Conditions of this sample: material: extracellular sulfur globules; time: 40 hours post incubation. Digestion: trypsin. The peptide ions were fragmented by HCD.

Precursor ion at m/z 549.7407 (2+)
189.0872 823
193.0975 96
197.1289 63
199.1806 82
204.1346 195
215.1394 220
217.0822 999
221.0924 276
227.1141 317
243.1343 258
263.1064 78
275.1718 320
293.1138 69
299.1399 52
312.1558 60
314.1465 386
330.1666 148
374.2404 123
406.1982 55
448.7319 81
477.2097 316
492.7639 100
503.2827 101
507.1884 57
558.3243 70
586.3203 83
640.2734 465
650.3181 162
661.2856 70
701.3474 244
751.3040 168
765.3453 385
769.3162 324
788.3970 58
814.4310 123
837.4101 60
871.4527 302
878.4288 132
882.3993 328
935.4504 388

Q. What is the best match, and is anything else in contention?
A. SELEYYSAH
Estimated probability: 99%
Other contenders: nothing close

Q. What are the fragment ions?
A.
227.11: y2
314.15: y3
477.21: y4
640.27: y5
769.32: y6
882.40: y7
217.08: b2
330.17: b3
751.30: y6-H2O
312.16: b3-H2O
189.09: a2
215.14: internal-EL-CO
243.13: internal-EL
293.11: internal-EY
406.20: internal-LEY
Probably co-isolated: YGLDM[Oxidation]EVAGK, charge 2, m/z 549.76; its peaks: y2 204.13, b2 221.09, y3 275.17, y4 374.24, y5 503.28, y6 650.32, y7 765.35, y8 878.43, y9 935.45